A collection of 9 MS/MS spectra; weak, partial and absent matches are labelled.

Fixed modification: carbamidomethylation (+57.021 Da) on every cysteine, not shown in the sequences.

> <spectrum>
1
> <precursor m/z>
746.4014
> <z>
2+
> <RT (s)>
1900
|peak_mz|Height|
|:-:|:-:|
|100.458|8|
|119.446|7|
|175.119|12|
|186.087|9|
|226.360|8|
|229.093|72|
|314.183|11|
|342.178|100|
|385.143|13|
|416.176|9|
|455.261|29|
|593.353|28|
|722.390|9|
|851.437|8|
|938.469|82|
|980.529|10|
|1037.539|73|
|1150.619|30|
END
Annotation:
- y1, 175.119
- y5, 593.353
- y6, 722.390
- y7, 851.437
- y8, 938.469
- y9, 1037.539
- y10, 1150.619
- b2, 229.093
- b3, 342.178
- b4, 455.261
- a3, 314.183
Rank 1: [Carbamyl]-GQLLVSEEPLHAR
Confidence: strong, 85%
Also possible: another sequence or form (very weak, 15%)
Molecular formula: C64H106N20O21; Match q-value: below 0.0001; Order not fixed by the main ion series: G1-Q2, P9-A12

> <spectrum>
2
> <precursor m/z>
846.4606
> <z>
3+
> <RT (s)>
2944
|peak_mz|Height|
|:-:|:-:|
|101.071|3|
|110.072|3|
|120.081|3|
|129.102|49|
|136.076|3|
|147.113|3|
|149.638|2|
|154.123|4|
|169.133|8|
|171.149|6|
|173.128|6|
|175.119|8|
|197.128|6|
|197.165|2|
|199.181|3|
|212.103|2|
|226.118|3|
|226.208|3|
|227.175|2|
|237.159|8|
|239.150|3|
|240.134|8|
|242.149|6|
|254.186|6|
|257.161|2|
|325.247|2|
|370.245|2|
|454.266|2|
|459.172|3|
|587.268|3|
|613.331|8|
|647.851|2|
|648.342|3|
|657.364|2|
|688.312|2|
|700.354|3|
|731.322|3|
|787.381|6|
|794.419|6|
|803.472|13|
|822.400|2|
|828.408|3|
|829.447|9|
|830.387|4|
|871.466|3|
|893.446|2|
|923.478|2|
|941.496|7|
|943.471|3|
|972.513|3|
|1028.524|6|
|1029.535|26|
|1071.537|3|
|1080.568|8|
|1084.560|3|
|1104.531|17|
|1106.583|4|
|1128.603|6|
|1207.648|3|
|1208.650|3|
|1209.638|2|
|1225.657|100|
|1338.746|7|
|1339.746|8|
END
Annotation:
- y1, 175.119
- y7, 871.466
- y8, 972.513
- y9, 1029.535
- y10, 1128.603
- y11, 1225.657
- y11^2, 613.331
- y12, 1338.746
- b6, 731.322
- b7, 830.387
- b8, 943.471
- b9, 1071.537
- y11-H2O, 1207.648
- b2-H2O, 226.118
- b11-H2O^2, 647.851
- b11-NH3^2, 648.342
- PV-CO internal, 169.133
- PV internal, 197.128
- LQ internal, 242.149
- QK internal, 257.161
- LQK internal, 370.245
- DEDV internal, 459.172
- imm. Q, 101.071
- imm. F, 120.081
- imm. Y, 136.076
- y11-H2O isotope, 1208.650
- y12 isotope, 1339.746
Rank 1: [Carbamyl]-SLKDEDVLQKLPVGTTATLYFR
Confidence: strong, 90%
Also possible: none
Molecular formula: C114H185N29O36; Order not fixed by the main ion series: S1-D6, T16-F21

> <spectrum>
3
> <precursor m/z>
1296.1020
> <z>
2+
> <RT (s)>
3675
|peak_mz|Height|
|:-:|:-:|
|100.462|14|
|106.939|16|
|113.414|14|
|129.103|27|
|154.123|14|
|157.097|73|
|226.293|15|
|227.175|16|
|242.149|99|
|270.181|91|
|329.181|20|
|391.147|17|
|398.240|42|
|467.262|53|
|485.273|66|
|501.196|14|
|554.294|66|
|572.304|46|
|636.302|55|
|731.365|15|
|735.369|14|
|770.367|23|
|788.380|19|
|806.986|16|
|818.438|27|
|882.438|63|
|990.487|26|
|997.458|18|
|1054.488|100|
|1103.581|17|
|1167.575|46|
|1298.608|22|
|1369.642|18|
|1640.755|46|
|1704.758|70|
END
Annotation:
- y5, 636.302
- y6, 735.369
- y7, 882.438
- y8, 997.458
- y9, 1054.488
- y10, 1167.575
- y11, 1298.608
- y12, 1369.642
- y15, 1704.758
- b1, 157.097
- b2, 270.181
- b3, 398.240
- b4, 485.273
- b5, 572.304
- b7, 788.380
- y7-CH4SO, 818.438
- y9-CH4SO, 990.487
- y10-CH4SO, 1103.581
- y15-CH4SO, 1640.755
- b4-H2O, 467.262
- b5-H2O, 554.294
- b7-H2O, 770.367
- a1, 129.103
- LQ internal, 242.149
- LQS internal, 329.181
- SSSE internal, 391.147
Rank 1: [Carbamyl]-ILQSSSEVGYDAMLGDFVNM[Oxidation]VEK
Confidence: strong, 90%
Also possible: none
Molecular formula: C111H175N27O40S2; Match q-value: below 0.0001; Order not fixed by the main ion series: S6-E7, G9-D11, N19-K23

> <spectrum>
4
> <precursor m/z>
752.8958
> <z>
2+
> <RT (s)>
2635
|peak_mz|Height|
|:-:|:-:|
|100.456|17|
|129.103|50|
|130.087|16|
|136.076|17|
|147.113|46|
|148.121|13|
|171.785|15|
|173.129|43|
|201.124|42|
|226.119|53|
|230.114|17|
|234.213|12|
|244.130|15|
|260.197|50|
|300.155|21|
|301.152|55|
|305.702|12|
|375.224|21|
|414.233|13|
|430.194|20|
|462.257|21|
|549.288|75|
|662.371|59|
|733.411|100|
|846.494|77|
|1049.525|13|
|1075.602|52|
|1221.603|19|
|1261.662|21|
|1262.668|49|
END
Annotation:
- y1, 147.113
- y2, 260.197
- y3, 375.224
- y4, 462.257
- y5, 549.288
- y6, 662.371
- y7, 733.411
- y8, 846.494
- y10, 1075.602
- y12, 1261.662
- b2, 244.130
- b3, 301.152
- b4, 430.194
- y1-H2O, 129.103
- y1-NH3, 130.087
- b2-H2O, 226.119
- LS-CO internal, 173.129
- LS internal, 201.124
- TQ internal, 230.114
- LGE internal, 300.155
- TQLA internal, 414.233
Rank 1: [Carbamyl]-SLGETQLALSSDLK
Confidence: strong, 90%
Also possible: none
Molecular formula: C63H109N17O25; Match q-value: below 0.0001; Order not fixed by the main ion series: S1-L2, T5-Q6

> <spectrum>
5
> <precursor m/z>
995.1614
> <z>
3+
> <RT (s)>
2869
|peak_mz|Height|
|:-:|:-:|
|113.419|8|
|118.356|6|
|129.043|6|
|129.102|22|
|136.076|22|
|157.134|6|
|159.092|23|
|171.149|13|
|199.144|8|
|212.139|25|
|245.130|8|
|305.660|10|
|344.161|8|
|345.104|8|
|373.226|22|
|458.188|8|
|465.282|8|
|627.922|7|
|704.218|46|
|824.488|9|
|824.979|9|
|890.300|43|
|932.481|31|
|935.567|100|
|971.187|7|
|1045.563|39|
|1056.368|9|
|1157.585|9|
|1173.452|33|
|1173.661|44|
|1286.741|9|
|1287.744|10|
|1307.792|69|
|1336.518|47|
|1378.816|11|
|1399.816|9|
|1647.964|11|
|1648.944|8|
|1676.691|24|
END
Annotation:
- y9, 935.567
- y12, 1307.792
- y13, 1378.816
- y16, 1647.964
- y16^2, 824.488
- b6, 704.218
- b7, 890.300
- b10, 1173.452
- b11, 1336.518
- b15, 1676.691
- b9-H2O, 1056.368
- PF internal, 245.130
- PFK internal, 373.226
- imm. Y, 136.076
- imm. W, 159.092
Rank 1: M[Oxidation]DTDQD[Dehydrated]WPSVYPTAAPFKPSAVPLPVR
Confidence: very weak, 10%
Also possible: M[Oxidation]D[Dehydrated]TDQDWPSVYPTAAPFKPSAVPLPVR (very weak, 10%); M[Oxidation]DTD[Dehydrated]QDWPSVYPTAAPFKPSAVPLPVR (very weak, 10%); M[Oxidation]DT[Dehydrated]DQDWPSVYPTAAPFKPSAVPLPVR (very weak, 5%); another sequence or form (moderate, 65%)
The doubt is over which residue is modified.

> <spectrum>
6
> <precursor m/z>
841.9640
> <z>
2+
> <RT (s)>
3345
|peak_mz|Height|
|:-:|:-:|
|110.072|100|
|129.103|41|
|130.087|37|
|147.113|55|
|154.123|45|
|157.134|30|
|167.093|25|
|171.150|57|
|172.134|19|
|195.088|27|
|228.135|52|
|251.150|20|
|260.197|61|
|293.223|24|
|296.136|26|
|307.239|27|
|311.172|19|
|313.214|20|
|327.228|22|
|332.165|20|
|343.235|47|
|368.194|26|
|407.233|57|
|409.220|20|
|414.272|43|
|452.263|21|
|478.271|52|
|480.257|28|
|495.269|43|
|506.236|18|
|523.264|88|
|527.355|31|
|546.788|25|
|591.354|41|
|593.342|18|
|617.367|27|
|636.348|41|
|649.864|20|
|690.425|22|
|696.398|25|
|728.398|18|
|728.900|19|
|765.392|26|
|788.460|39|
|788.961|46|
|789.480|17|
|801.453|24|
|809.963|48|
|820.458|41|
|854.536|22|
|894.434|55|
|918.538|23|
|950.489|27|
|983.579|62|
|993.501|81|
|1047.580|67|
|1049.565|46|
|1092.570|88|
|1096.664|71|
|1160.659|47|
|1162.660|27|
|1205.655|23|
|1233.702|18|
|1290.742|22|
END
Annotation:
- y1, 147.113
- y2, 260.197
- y3, 407.233
- y4, 478.271
- y5, 591.354
- y6, 690.425
- y8, 918.538
- y9, 1047.580
- y10, 1160.659
- y13^2, 728.398
- b2, 228.135
- b5, 523.264
- b6, 636.348
- b7, 765.392
- b8, 894.434
- b9, 993.501
- b10, 1092.570
- b10^2, 546.788
- b11, 1205.655
- y1-H2O, 129.103
- y1-NH3, 130.087
- y3-CH4SO, 343.235
- y4-CH4SO, 414.272
- y5-CH4SO, 527.355
- y8-CH4SO, 854.536
- y9-CH4SO, 983.579
- y10-CH4SO, 1096.664
- y12-CH4SO, 1290.742
- y13-CH4SO^2, 696.398
- b3-H2O, 311.172
- b4-H2O, 368.194
- a5, 495.269
- p-CH4SO^2, 809.963
- GH-CO internal, 167.093
- GH internal, 195.088
- HL internal, 251.150
- TGH internal, 296.136
- LAM[Oxidation] internal, 332.165
- LTGH internal, 409.220
- imm. H, 110.072
- y13^2 isotope, 728.900
Rank 1: [Carbamyl]-ALTGHLEEVVLAM[Oxidation]LK
Confidence: moderate, 80%
Also possible: another sequence or form (very weak, 20%)

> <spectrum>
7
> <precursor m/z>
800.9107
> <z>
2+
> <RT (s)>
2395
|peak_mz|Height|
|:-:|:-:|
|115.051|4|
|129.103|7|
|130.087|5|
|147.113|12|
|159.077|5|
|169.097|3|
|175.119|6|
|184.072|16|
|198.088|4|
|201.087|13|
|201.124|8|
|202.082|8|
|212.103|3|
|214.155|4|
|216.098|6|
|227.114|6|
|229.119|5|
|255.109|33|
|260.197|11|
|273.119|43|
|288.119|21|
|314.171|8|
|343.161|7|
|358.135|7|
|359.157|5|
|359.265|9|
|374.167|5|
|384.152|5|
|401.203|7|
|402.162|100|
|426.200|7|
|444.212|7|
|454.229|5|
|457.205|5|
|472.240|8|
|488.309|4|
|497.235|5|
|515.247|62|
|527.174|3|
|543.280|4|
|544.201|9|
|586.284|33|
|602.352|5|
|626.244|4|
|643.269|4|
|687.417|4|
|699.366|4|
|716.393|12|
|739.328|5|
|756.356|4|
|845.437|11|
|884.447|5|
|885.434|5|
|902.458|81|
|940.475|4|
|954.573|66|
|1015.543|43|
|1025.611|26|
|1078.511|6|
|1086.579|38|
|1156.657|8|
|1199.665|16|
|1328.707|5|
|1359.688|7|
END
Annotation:
- y1, 147.113
- y2, 260.197
- y3, 359.265
- y4, 488.309
- y5, 602.352
- y6, 716.393
- y7, 845.437
- y8, 902.458
- y9, 1015.543
- y10, 1086.579
- y11, 1199.665
- y12, 1328.707
- b1, 115.051
- b2, 202.082
- b3, 273.119
- b4, 402.162
- b5, 515.247
- b6, 586.284
- b7, 699.366
- b9, 885.434
- y1-H2O, 129.103
- y1-NH3, 130.087
- y8-H2O, 884.447
- b2-H2O, 184.072
- b3-H2O, 255.109
- b4-H2O, 384.152
- b5-H2O, 497.235
- a4, 374.167
- SA internal, 159.077
- AE internal, 201.087
- EV-CO internal, 201.124
- EV internal, 229.119
- SAE internal, 288.119
- AEL internal, 314.171
- NEV internal, 343.161
- ENN internal, 358.135
- SAEL internal, 401.203
- NNEV internal, 457.205
Rank 1: [Carbamyl]-ASAELALGENNEVLK
Confidence: strong, 85%
Also possible: another sequence or form (very weak, 15%)
Molecular formula: C67H113N19O26; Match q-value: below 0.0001; Order not fixed by the main ion series: none

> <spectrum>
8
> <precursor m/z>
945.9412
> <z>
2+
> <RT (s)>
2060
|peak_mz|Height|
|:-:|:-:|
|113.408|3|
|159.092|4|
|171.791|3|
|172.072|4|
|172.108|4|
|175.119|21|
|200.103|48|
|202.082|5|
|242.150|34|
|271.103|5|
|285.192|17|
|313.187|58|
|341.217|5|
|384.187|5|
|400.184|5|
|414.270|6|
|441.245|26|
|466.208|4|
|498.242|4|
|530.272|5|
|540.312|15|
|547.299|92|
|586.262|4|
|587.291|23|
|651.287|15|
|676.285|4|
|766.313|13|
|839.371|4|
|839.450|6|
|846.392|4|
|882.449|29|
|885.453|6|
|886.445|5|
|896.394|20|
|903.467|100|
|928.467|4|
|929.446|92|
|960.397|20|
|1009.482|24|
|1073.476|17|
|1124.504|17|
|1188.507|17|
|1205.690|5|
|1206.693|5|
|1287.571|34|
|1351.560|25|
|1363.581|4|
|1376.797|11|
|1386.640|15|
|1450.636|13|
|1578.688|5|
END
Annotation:
- y1, 175.119
- y4, 466.208
- y6, 651.287
- y7, 766.313
- y9, 960.397
- y10, 1073.476
- y11, 1188.507
- y12, 1351.560
- y12^2, 676.285
- y13, 1450.636
- y14, 1578.688
- y15^2, 846.392
- b2, 200.103
- b3, 313.187
- b4, 441.245
- b5, 540.312
- y6-CH4SO, 587.291
- y8-CH4SO, 839.371
- y9-CH4SO, 896.394
- y10-CH4SO, 1009.482
- y11-CH4SO, 1124.504
- y12-CH4SO, 1287.571
- y13-CH4SO, 1386.640
- a2, 172.108
- a3, 285.192
- VIQ internal, 341.217
Rank 1: [Carbamyl]-GVIQVYDLGHDGQGM[Oxidation]SR
Confidence: strong, 90%
Also possible: none
Molecular formula: C78H123N25O28S; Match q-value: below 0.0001; Order not fixed by the main ion series: G1-V2, G9-H10, G12-Q13, G14-S16

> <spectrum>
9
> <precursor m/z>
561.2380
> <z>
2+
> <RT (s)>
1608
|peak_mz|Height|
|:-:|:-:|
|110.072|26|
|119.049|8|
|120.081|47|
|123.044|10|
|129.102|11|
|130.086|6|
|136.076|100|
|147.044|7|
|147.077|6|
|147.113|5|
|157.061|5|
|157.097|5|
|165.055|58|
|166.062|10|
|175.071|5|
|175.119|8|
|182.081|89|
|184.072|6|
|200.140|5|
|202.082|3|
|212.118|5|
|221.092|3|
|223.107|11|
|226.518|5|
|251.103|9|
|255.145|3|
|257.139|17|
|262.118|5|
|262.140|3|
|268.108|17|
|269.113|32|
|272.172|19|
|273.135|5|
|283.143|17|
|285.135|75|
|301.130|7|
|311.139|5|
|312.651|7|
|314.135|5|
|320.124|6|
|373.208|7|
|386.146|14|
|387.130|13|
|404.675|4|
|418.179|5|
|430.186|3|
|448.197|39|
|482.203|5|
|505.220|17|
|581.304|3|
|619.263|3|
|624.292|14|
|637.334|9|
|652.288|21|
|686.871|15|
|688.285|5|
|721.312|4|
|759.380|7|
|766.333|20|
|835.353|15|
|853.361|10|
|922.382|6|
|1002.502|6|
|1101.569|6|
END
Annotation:
- y1, 182.081
- y2, 269.113
- b2, 285.135
- b3, 448.197
- b4, 505.220
- b5, 652.288
- b6, 766.333
- b7, 853.361
- y2-H2O, 251.103
- b3-H2O, 430.186
- b7-H2O, 835.353
- b7-H2O^2, 418.179
- b8-H2O, 922.382
- a2, 257.139
- a5, 624.292
- SS-CO internal, 147.077
- SS-H2O internal, 157.061
- SS internal, 175.071
- NS-H2O internal, 184.072
- NS internal, 202.082
- YG internal, 221.092
- FN internal, 262.118
- HY-CO internal, 273.135
- HY internal, 301.130
- YGFN internal, 482.203
- imm. H, 110.072
- imm. F, 120.081
- imm. Y, 136.076
Rank 1: FHYGFNSSY
Confidence: very strong, 99%
Also possible: none
Molecular formula: C54H64N12O15; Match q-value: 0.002; Order not fixed by the main ion series: F1-H2

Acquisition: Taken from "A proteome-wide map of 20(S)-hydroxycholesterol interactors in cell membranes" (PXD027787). The sample material stems from Mus musculus. A biotinylated, photoreactive chemoproteomics probe mimicking the osteogenic oxysterol 20(S)-hydroxycholesterol was used to map its protein interactors in membranes of living mouse fibroblasts. Probe pulldowns with competition by 20(S)-hydroxycholesterol and related sterols were quantified by TMT multiplexing or label-free analysis. Experimental condition: strain: NIH3T3; material: cell lysate; extract: biotinylated 20(S)-hydroxycholesterol probe pulldown. For digestion, trypsin was used. Fragmentation was done with HCD.